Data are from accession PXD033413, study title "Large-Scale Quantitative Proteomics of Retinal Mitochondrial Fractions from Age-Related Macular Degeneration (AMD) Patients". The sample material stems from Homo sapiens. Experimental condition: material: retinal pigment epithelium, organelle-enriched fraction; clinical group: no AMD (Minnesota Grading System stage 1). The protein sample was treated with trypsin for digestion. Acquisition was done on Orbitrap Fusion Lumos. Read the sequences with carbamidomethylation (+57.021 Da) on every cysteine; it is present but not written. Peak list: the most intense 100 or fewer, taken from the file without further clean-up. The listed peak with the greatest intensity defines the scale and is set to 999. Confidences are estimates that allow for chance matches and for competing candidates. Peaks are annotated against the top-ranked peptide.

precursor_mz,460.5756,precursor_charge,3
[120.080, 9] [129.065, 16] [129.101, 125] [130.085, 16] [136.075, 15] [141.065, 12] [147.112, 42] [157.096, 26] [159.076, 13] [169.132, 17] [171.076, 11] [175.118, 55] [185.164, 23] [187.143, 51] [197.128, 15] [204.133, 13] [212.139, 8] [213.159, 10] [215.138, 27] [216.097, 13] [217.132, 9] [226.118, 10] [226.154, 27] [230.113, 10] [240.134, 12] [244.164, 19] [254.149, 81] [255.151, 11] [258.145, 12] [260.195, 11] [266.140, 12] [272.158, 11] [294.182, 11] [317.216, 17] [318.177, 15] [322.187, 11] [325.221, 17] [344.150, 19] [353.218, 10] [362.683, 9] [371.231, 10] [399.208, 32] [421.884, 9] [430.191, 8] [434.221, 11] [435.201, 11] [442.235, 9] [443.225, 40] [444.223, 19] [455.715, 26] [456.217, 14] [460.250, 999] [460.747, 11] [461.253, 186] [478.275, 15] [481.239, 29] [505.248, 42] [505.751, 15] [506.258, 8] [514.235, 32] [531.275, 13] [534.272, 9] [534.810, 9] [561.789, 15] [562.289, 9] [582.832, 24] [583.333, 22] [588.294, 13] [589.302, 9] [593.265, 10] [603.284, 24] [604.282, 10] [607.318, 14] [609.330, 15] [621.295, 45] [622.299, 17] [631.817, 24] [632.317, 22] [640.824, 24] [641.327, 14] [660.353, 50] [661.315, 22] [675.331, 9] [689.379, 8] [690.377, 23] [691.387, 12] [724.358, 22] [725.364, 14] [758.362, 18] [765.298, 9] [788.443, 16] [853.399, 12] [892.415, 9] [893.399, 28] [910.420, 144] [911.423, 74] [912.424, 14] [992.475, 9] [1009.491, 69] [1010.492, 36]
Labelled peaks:
* 147.112 = y1
* 318.177 = y3
* 481.239 = y4
* 609.330 = y5
* 724.358 = y6
* 362.683 = y6++
* 853.399 = y7
* 910.420 = y8
* 455.715 = y8++
* 1009.491 = y9
* 505.248 = y9++
* 561.789 = y10++
* 640.824 = y12++
* 157.096 = b2
* 258.145 = b3
* 371.231 = b4
* 130.085 = y1-NH3
* 892.415 = y8-H2O
* 893.399 = y8-NH3
* 631.817 = y12-H2O++
* 240.134 = b3-H2O
* 353.218 = b4-H2O
* 129.101 = a2
* 254.149 = GTL-H2O internal
* 272.158 = GTL internal
* 430.191 = GEDK internal
* 136.075 = imm Y
* 255.151 = GTL-H2O internal isotope
* 456.217 = y8++ isotope
* 505.751 = y9++ isotope
* 562.289 = y10++ isotope
* 632.317 = y12-H2O++ isotope
* 641.327 = y12++ isotope
* 725.364 = y6 isotope
* 911.423 = y8 isotope
* 912.424 = y8 2nd isotope
* 1010.492 = y9 isotope
Peptide call: VGTLVGEDKYGNK [high]
Modified residues: none
Precursor mass error: -3.1 ppm
Bonds covered: 11 of 12
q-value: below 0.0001
Species: Homo sapiens
Stretches of unproven order: G11-N12